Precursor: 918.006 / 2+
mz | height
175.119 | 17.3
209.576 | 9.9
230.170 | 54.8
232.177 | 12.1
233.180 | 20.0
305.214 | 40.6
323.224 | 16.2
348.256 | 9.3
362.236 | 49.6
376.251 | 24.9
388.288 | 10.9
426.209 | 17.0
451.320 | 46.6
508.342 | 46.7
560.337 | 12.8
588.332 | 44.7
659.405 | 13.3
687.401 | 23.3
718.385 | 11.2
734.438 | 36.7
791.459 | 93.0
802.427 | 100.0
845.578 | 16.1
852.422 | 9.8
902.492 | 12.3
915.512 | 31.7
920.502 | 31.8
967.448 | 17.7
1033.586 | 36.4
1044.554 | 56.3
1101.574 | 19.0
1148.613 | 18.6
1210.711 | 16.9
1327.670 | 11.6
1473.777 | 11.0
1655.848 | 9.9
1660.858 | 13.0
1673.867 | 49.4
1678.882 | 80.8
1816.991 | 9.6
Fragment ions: 451.320 = y1 | 508.342 = y2 | 734.438 = y4 | 791.459 = y5 | 920.502 = y6 | 1033.586 = y7 | 1148.613 = y8 | 1473.777 = y11 | 362.236 = b1 | 588.332 = b3 | 687.401 = b4 | 802.427 = b5 | 915.512 = b6 | 1044.554 = b7 | 1101.574 = b8 | 1327.670 = b10 | 902.492 = y6-H2O | 560.337 = a3 | 659.405 = a4 | 305.214 = tag ion
Putative IDs: {"(tmtpro)-GPEVDIEGPEGK(tmtpro)": "99%"}
Mods: a TMTpro tag on the N-terminus and a TMTpro tag on K12; Chemical formula: C68[13C]14H133N15[15N]4O27; Share of listed intensity explained: 63%; Bond coverage: 9 of 11; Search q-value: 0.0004; From protein: Neuroblast differentiation-associated protein AHNAK (AHNAK, Q09666); Residues: 4490-4501; Organism: Homo sapiens; Neutral mass: 1833.997 Da; Stretches of unproven order: P2-E3, P9-E10

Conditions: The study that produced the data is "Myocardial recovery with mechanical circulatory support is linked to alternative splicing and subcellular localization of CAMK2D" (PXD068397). Sample origin: Homo sapiens. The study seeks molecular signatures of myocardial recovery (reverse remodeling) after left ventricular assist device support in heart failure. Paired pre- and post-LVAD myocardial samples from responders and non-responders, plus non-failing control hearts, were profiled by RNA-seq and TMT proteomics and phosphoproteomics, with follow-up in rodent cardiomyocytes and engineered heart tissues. The peptides come from proteins digested with trypsin. The measurements were made on Q Exactive HF-X. Multiply charged fragments may be listed at their singly charged m/z, since the data were charge-deconvoluted.